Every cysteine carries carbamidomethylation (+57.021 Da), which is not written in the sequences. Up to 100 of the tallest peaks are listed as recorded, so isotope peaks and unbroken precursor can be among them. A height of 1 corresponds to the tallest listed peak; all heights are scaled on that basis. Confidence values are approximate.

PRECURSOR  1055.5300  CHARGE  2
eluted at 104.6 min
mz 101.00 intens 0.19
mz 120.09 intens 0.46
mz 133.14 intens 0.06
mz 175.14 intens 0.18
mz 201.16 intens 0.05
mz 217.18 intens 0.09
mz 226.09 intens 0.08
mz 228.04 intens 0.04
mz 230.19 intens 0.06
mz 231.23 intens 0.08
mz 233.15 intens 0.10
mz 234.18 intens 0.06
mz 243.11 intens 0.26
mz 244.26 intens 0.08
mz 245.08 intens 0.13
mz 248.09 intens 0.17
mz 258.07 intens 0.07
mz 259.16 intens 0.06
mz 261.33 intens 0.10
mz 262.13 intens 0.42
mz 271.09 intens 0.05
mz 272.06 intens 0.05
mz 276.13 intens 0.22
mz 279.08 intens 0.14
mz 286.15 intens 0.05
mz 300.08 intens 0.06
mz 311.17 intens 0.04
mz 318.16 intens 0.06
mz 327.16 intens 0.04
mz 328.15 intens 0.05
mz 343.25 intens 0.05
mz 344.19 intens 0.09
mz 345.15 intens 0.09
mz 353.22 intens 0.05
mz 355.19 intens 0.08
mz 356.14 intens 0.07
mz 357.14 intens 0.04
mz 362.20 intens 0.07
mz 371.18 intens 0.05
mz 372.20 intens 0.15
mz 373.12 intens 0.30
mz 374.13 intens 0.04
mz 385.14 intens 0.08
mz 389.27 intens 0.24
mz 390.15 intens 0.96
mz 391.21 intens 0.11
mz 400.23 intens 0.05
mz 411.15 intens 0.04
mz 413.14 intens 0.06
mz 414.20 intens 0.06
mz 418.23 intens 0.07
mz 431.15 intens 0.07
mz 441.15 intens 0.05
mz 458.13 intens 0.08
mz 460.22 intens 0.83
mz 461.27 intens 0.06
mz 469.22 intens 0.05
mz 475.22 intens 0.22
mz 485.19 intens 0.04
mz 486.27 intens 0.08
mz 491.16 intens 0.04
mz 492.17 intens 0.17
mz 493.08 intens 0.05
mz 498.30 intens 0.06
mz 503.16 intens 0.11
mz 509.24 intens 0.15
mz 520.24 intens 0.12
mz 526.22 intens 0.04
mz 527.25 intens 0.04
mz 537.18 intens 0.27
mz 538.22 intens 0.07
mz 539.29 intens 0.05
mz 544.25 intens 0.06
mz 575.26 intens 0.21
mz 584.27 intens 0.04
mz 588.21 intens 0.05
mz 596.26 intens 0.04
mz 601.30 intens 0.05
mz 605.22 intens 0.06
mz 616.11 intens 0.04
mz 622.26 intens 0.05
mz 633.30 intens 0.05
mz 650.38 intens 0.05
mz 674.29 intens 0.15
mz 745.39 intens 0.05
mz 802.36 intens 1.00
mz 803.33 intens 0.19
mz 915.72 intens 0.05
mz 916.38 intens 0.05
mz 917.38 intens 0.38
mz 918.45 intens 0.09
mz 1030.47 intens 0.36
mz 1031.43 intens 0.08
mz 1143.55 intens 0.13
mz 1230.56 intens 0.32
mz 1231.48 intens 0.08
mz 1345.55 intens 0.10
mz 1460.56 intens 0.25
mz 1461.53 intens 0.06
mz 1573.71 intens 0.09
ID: FNQFIN[+0.9840]DSLLDGAVDALTR, 0.90
Calculated mass: 2109.0378 Da
Precursor mass error: +3.6 ppm
Bond coverage: 17 of 18
Measured neutral mass: 2109.045 Da
Order taken from the database: F1-N2
Peak assignments:
y8 802.36
b3 390.15
y4 460.22
b2 262.13
y9 917.38
y10 1030.47
y12 1230.56
b3-17 373.12
b4 537.18
y14 1460.56
y3 389.27
y2 276.13
y5 575.26
y8+i 803.33
y1 175.14
y3-17 or b3-18 372.20
y6 674.29
a4 509.24
y11 1143.55
b2-17 245.08
b4-17 520.24
b3+i 391.21
y13 1345.55
y15 1573.71
y9+i 918.45
y12+i 1231.48
y10+i 1031.43
y2-18 258.07
a3 362.20
b4+i 538.22
y14+i 1461.53
y4+i 461.27
a5 622.26
b5-17 633.30
y3-18 371.18
y7 745.39
b5 650.38
b3-17+i 374.13

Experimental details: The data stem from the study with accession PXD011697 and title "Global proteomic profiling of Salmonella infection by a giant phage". The sample is from Salmonella phage SPN3US. Sample details: material: cells; medium: M9CA medium with glucose. The digestion used trypsin. Instrument | Orbitrap Fusion Lumos. The fragment scans are low resolution (about ±0.5 m/z).